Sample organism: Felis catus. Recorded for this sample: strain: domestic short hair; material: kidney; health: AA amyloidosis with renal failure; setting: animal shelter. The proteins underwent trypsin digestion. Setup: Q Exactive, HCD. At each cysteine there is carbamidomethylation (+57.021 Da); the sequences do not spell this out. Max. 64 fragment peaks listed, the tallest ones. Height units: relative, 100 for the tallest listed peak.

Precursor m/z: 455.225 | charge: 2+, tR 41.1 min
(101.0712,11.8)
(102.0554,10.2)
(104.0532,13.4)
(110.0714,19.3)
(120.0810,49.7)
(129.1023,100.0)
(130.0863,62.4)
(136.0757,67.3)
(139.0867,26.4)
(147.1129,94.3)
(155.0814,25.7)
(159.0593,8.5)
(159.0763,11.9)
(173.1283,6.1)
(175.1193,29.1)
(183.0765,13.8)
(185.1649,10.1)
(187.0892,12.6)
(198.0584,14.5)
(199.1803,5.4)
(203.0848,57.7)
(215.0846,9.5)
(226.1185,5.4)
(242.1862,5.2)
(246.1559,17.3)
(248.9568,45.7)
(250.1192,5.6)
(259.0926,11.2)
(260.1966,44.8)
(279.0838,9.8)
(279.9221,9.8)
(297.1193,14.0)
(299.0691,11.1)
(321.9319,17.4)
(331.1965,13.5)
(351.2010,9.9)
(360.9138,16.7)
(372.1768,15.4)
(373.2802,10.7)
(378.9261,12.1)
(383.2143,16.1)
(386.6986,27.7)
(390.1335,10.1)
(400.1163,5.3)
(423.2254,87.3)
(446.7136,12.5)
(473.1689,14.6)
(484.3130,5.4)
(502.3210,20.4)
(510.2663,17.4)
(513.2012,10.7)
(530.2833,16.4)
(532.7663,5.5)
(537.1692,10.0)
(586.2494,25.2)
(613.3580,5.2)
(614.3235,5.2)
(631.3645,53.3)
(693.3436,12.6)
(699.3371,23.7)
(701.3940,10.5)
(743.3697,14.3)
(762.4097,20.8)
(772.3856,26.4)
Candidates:
* M[+15.9949]MEEILK (probable)
Chemical formula: C38H68N8O13S2
Backbone bonds with an ion: 6 of 6
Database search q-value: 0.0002
Precursor neutral mass: 908.435 Da
Order not fixed by the main ion series: none
Fragment annotation:
imm E: 102.0554
imm M: 104.0532
y(1)-H2O: 129.1023
y(1)-NH3: 130.0863
y(1): 147.1129
b(2)-CH4SO: 215.0846
y(2)-H2O: 242.1862
y(2): 260.1966
b(2): 279.0838
internal EEI: 372.1768
y(3): 373.2802
internal MEE: 390.1335
precursor-CH4SO++: 423.2254
precursor-NH3++: 446.7136
b(4)-CH4SO: 473.1689
y(4)-H2O: 484.3130
y(4): 502.3210
b(4): 537.1692
y(5)-H2O: 613.3580
y(5): 631.3645
b(6)-CH4SO: 699.3371
y(6): 762.4097